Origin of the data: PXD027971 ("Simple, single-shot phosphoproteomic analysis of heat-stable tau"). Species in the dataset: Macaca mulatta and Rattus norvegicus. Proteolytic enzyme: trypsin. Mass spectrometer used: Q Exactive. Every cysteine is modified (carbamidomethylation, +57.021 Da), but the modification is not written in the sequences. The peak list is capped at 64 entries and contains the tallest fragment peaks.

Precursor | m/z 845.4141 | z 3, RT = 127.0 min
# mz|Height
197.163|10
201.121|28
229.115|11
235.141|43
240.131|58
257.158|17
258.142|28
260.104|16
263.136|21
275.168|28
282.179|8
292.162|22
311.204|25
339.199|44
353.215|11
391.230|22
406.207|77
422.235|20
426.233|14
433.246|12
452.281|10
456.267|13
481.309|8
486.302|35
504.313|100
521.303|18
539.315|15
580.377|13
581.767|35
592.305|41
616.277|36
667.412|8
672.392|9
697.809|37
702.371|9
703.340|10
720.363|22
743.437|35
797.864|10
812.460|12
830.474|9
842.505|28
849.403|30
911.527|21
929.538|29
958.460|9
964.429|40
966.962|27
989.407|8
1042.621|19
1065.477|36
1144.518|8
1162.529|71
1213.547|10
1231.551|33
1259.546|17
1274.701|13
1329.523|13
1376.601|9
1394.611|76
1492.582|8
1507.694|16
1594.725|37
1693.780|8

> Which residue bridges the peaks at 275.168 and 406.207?
That is a gap of 131.039, so it matches methionine (M) (residue mass 131.040).

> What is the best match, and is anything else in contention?
VYKLPAAVSLYS[Phospho]PTDEQSVMQK (confidence 99%)

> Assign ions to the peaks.
internal SL at 201.121 | a2 at 235.141 | internal PAA at 240.131 | y2-H2O at 257.158 | y2-NH3 at 258.142 | internal MQ at 260.104 | b2 at 263.136 | y2 at 275.168 | internal LPA at 282.179 | internal YK at 292.162 | internal PAAV at 339.199 | internal LPAA at 353.215 | b3 at 391.230 | y3 at 406.207 | internal PAAVS at 426.233 | b9-H2O^2 at 456.267 | b4-H2O at 486.302 | b4 at 504.313 | internal PAAVSL at 539.315 | y10^2 at 581.767 | y5 at 592.305 | y11-H3PO4^2 at 616.277 | y12-H3PO4^2 at 697.809 | y6-NH3 at 703.340 | y6 at 720.363 | b7 at 743.437 | y14-H3PO4^2 at 797.864 | b8 at 842.505 | y7 at 849.403 | b9-H2O at 911.527 | b9 at 929.538 | y8 at 964.429 | y18-H3PO4^2 at 966.962 | b10 at 1042.621 | y9 at 1065.477 | y10-H2O at 1144.518 | y10 at 1162.529 | y11-H3PO4 at 1231.551 | b12-H3PO4 at 1274.701 | y11 at 1329.523 | y12-H3PO4 at 1394.611 | y12 at 1492.582 | y13-H3PO4 at 1507.694 | y14-H3PO4 at 1594.725 | y15-H3PO4 at 1693.780

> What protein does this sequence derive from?
Protein piccolo (Pclo, Q9JKS6, Rattus norvegicus), residues 1830 to 1851.

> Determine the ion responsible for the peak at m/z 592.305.
The signal at m/z 592.305 corresponds to y5, namely the last 5 residues (SVMQK), charge 1+.